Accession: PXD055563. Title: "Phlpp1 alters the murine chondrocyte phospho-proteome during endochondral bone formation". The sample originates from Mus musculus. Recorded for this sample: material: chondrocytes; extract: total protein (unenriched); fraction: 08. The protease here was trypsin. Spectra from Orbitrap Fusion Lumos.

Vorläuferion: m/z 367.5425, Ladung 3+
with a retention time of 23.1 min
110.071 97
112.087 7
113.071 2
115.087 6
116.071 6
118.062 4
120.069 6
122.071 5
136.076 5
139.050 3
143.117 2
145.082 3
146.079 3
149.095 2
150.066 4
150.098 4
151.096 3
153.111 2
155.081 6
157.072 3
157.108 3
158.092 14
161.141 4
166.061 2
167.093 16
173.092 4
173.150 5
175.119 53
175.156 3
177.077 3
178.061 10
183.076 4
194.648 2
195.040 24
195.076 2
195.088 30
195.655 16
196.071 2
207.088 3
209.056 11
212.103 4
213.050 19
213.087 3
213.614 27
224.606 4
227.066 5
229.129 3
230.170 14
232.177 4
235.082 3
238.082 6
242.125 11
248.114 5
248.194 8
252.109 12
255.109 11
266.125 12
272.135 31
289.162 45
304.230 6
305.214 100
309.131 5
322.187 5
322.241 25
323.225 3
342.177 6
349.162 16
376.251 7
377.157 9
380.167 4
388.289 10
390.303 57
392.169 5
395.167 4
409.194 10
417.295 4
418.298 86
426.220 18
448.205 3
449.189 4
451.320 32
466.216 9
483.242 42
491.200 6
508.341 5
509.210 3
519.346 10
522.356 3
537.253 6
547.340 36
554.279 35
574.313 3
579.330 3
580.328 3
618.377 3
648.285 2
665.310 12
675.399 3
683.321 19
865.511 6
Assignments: y1 +R at 175.119; y2 +N at 289.162; y3 +H at 426.220; y3²⁺ at 213.614; y4 +G at 483.242; y4²⁺ at 242.125; y5 +A at 554.279; y6 +E at 683.321; b1 +[+304.2071]-I at 418.298; b2 +E at 547.340; b3 +A at 618.377; b4 +G at 675.399; y1-H2O at 157.108; y1-NH3 at 158.092; y2-NH3 at 272.135; y3-NH3 at 409.194; y4-NH3 at 466.216; y5-NH3 at 537.253; y6-H2O at 665.310; a1 at 390.303; a2 at 519.346; internal GH-CO at 167.093; internal GH at 195.088; internal HN at 252.109; internal AGH at 266.125; internal GHN at 309.131; internal AGHN at 380.167; internal EAGH at 395.167; imm H at 110.071; imm R-NH3 at 112.087; whole tag at 305.214
Peptide: [+304.2071]-IEAGHNR
Probability: 99%
Bonds covered: 6 of 6; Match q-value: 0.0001; Organism: Mus musculus; Order taken from the database: none